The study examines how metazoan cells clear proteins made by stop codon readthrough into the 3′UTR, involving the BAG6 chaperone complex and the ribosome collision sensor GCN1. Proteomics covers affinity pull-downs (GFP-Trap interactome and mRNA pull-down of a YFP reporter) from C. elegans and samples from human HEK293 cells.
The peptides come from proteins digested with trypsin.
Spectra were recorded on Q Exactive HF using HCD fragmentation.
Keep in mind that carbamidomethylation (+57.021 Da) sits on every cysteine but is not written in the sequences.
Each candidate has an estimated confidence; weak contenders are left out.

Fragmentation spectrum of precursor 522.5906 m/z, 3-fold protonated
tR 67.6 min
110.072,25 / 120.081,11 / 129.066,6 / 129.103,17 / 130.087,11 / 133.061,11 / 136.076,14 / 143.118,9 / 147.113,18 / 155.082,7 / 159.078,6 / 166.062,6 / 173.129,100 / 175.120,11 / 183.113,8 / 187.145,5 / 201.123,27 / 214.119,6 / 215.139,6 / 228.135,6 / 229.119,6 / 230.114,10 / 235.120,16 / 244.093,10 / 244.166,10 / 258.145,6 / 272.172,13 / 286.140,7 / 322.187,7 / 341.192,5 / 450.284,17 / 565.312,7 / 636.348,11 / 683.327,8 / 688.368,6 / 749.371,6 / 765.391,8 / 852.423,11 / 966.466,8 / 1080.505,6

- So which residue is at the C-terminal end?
  Lysine [K].

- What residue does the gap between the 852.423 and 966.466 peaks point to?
  The gap equals 114.043 and corresponds to asparagine (N), which has a residue mass of 114.043.

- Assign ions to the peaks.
  147.113 y1
450.284 y3
565.312 y4
636.348 y5
765.391 y6
852.423 y7
966.466 y8
1080.505 y9
683.327 y12++
201.123 b2
258.145 b3
129.103 y1-H2O
130.087 y1-NH3
183.113 b2-H2O
173.129 a2
228.135 int. LN
229.119 int. DL
286.140 int. LGD
120.081 imm. F

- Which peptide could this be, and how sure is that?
  SLGDLNNSEADFRK, probability 0.99

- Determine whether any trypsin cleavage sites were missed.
  The missed-cleavage count is 1, with no cut after R13.

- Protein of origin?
  Small ribosomal subunit protein eS1 (rps-3A, P48154, Caenorhabditis elegans), residues 68 to 81.

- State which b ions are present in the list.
  b2 and b3.